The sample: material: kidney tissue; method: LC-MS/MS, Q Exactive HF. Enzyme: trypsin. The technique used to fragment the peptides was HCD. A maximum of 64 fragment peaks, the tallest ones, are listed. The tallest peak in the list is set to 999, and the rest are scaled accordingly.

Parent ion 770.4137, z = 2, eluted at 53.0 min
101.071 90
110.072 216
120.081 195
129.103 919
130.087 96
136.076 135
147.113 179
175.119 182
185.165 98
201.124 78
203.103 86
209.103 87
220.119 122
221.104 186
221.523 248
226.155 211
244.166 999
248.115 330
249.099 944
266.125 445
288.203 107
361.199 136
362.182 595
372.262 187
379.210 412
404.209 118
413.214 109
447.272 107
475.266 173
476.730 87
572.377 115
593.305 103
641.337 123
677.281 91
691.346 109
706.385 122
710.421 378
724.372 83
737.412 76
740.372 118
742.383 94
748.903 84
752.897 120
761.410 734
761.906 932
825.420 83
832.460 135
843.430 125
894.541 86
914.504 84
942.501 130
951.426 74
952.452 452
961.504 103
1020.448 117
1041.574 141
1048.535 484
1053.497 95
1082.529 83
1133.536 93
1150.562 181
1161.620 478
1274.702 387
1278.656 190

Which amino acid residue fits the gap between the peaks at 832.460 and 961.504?
Difference 129.044, in line with glutamate (E) (residue mass 129.043).

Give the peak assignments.
147.113 [y1+] | 244.166 [y2+] | 372.262 [y3+] | 572.377 [y5+] | 832.460 [y7+] | 961.504 [y8+] | 1048.535 [y9+] | 1161.620 [y10+] | 1274.702 [y11+] | 706.385 [y12++] | 266.125 [b2+] | 379.210 [b3+] | 129.103 [y1-H2O+] | 130.087 [y1-NH3+] | 226.155 [y2-H2O+] | 248.115 [b2-H2O+] | 249.099 [b2-NH3+] | 361.199 [b3-H2O+] | 362.182 [b3-NH3+] | 475.266 [b4-NH3+] | 691.346 [b6-NH3+] | 951.426 [b8-NH3+] | 1150.562 [b10-H2O+] | 1278.656 [b11-H2O+] | 101.071 [a1+] | 761.410 [precursor-H2O++] | 761.906 [precursor-NH3++] | 201.124 [int. LS] | 110.072 [imm H]

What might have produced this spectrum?
- QHLLSEMESLKPK | 0.99

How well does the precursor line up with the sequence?
The calculated value is m/z 770.4136, and the resulting error is +0.1 ppm.